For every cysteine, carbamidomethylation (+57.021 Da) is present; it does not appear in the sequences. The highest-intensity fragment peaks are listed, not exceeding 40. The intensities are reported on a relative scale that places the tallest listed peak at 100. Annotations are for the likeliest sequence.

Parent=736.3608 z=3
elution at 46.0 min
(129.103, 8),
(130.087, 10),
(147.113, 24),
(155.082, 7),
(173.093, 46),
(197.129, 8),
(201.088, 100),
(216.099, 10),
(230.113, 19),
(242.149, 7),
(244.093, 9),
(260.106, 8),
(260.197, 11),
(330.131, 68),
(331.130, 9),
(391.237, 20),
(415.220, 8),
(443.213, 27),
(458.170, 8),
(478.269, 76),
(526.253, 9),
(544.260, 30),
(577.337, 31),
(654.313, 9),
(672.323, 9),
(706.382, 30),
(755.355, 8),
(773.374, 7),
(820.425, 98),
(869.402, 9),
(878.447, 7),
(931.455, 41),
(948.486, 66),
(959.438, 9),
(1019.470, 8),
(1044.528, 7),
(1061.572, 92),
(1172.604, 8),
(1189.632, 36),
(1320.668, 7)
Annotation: y1 (147.113), y2 (260.197), y3 (391.237), y4 (478.269), y5 (577.337), y6 (706.382), y7 (820.425), y8 (948.486), y9 (1061.572), y10 (1189.632), y11 (1320.668), b2 (201.088), b3 (330.131), b4 (443.213), b5 (544.260), b6 (672.323), b7 (773.374), y1-H2O (129.103), y1-NH3 (130.087), y8-NH3 (931.455), y9-NH3 (1044.528), y10-NH3 (1172.604), b5-H2O (526.253), b6-H2O (654.313), b7-H2O (755.355), b8-H2O (869.402), a2 (173.093), a4 (415.220), internal-TN (216.099), internal-TQ (230.113), internal-QL (242.149), internal-NE (244.093), internal-MQ (260.106)
Assignment: AEELTQTNMQLQNEVSMLK (99%)
Calculated mass: 2206.0610 Da
Intensity explained: 94%
Bond coverage: 17 of 18
Protein: Cyclic AMP-responsive element-binding protein 5 (CREB5, Q02930)
Organism: Homo sapiens
Precursor neutral mass: 2206.061 Da

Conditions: Sampled organism(s): Homo sapiens. Digestion: trypsin. The peptide ions were fragmented by HCD.